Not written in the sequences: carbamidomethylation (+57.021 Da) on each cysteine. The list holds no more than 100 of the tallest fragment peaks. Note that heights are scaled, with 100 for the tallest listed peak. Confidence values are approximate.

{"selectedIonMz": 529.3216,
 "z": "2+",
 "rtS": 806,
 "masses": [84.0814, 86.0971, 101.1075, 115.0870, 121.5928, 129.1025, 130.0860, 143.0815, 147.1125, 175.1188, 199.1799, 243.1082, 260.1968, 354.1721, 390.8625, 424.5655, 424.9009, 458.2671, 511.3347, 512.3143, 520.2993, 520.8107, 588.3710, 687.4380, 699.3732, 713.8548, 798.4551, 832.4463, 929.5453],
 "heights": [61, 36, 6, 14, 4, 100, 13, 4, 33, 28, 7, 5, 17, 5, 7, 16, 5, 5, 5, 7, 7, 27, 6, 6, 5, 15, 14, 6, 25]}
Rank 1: KNQVQTVIK
Chance of being right: 0.99
Other candidates: nothing close
Modified residues: none
Chemical formula: C46H84N14O14
Calculated monoisotopic mass: 1056.6291 Da
Error: -0.5 ppm
Cleavages seen: 6 of 8
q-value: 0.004
Protein: Translation initiation factor IF-3 (infC, Q0RF98)
Species: Frankia alni
Residues the ladder does not order: N2-Q3, Q5-T6
Assignments:
m/z 84.0814: imm K-NH3
m/z 86.0971: imm L/I
m/z 101.1075: a_1
m/z 129.1025: y_1-H2O
m/z 130.0860: y_1-NH3
m/z 147.1125: y_1
m/z 260.1968: y_2
m/z 354.1721: b_3-NH3
m/z 520.8107: parent-NH3++
m/z 588.3710: y_5
m/z 687.4380: y_6
m/z 699.3732: b_6
m/z 798.4551: b_7
m/z 929.5453: y_8

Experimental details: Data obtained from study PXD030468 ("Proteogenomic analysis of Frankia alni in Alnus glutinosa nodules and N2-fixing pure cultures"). Sample: Frankia alni. Sample conditions: strain: ACN14a. Digestion of the proteins employed trypsin. Source instrument: Q Exactive HF.